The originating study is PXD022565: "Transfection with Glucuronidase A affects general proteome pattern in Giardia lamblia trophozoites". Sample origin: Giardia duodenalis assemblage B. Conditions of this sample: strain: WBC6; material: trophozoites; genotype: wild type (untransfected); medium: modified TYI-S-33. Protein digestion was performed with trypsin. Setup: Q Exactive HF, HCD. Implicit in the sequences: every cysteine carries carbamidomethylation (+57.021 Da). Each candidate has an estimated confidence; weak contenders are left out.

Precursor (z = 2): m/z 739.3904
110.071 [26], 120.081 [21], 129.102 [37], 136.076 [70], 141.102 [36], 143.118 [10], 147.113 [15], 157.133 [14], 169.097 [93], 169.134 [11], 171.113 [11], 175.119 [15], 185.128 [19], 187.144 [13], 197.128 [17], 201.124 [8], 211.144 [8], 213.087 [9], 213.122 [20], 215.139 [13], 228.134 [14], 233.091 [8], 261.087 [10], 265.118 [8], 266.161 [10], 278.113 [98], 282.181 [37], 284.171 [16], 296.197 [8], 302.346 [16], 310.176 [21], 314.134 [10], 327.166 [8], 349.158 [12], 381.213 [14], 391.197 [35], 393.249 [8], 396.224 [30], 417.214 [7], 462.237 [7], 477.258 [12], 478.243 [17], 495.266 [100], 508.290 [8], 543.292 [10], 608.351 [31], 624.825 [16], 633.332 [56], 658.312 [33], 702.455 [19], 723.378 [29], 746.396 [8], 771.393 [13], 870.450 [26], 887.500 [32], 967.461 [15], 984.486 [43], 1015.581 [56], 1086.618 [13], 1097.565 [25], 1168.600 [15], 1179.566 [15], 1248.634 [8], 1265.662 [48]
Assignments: 110.071 H immonium, 120.081 F immonium, 129.102 y1-H2O, 141.102 internal PA-CO, 147.113 y1, 169.097 internal PA, 169.134 internal VP-CO, 185.128 a2, 197.128 internal VP, 211.144 internal IP, 213.122 b2, 228.134 internal LN, 266.161 y2-H2O, 282.181 a3, 284.171 y2, 310.176 b3, 381.213 b4, 396.224 internal PALN, 477.258 y4-H2O, 478.243 y4-NH3, 495.266 y4, 543.292 internal PALNF, 624.825 y11-NH3²⁺, 633.332 y11²⁺, 723.378 y6, 967.461 y8-NH3, 984.486 y8, 1097.565 y9, 1168.600 y10, 1248.634 y11-NH3, 1265.662 y11
First choice: (ac)-AVPALNFDIPNHK [almost certain]
Mods: acetylation on the N-terminus; Elemental formula: C68H104N18O19; Theoretical neutral mass: 1476.7725 Da; Share of listed intensity explained: 56%; Precursor neutral mass: 1476.766 Da; Residues the ladder does not order: A1-V2, N6-F7, D8-I9, P10-N11